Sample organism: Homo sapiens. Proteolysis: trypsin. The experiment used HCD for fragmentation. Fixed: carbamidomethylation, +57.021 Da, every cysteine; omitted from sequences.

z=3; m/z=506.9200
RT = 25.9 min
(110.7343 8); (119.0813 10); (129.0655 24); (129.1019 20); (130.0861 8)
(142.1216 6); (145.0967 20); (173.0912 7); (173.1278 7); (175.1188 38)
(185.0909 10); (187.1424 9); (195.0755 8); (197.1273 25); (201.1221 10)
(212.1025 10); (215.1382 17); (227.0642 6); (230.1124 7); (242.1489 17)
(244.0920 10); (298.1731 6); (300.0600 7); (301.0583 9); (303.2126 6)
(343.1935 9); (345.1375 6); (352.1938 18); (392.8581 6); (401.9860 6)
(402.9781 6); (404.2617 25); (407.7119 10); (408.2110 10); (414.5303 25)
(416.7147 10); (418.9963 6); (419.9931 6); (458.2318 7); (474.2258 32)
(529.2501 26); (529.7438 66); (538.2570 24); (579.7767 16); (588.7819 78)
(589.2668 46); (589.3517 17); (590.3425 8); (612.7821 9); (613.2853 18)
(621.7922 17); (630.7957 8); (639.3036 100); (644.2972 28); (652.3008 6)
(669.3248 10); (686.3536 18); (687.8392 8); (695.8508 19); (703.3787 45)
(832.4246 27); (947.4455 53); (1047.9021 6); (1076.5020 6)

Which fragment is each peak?
639.3036,y_11^2
588.7819,y_10^2
529.7438,y_9-17^2
947.4455,y_8
703.3787,y_6
175.1188,y_1
474.2258,y_8^2
832.4246,y_7
529.2501,y_9-18^2
197.1273,int LT-18
404.2617,y_3
129.0655,b_2
538.2570,y_9^2
695.8508,y_12^2
352.1938,y_6^2
686.3536,y_6-17
215.1382,int LT
242.1489,b_3
579.7767,y_10-18^2
408.2110,y_7-18^2 M+1
669.3248,b_7-18
407.7119,y_7-18^2
416.7147,y_7^2
244.0920,int QD
212.1025,int TQ-18
343.1935,b_4
187.1424,int LT-28
630.7957,y_11-17^2
230.1124,int TQ
303.2126,y_2
345.1375,int TQD

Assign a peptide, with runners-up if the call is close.
GALTTQDENGQTKR (prob. 0.99)